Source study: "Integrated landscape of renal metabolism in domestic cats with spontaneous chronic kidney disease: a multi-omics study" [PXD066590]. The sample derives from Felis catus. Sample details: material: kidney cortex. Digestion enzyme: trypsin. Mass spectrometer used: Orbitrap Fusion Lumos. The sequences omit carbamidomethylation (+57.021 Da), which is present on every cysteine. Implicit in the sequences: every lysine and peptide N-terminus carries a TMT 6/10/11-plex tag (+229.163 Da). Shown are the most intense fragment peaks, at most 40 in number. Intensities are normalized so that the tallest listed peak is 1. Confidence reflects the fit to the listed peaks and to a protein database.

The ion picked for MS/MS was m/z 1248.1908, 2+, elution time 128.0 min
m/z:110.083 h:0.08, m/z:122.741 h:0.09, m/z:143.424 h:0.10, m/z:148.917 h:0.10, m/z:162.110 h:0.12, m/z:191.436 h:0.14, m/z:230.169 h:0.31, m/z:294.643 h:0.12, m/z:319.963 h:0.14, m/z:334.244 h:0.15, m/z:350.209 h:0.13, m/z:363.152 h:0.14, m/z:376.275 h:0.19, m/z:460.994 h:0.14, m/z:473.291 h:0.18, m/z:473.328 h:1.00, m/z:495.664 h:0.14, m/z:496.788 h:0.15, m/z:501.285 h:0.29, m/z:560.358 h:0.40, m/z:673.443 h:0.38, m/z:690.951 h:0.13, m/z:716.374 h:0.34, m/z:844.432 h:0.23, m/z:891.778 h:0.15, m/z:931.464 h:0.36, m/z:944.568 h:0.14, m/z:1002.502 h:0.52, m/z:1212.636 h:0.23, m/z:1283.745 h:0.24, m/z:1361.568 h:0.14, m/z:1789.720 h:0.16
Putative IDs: {"AAESGAQSAPLPLEGVDISPK": "almost certain"}
Error: -0.6 ppm
From protein: peptidylprolyl isomerase (FKBP4, A0ABI7Z705)
Measured neutral mass: 2494.367 Da
Fragment assignments: cleaved tag at 230.169, y1 at 376.275, a3 at 473.291, y2 at 473.328, b3 at 501.285, y3 at 560.358, y4 at 673.443, b6 at 716.374, b7 at 844.432, b8 at 931.464, y7 at 944.568, b9 at 1002.502, b11 at 1212.636, y10 at 1283.745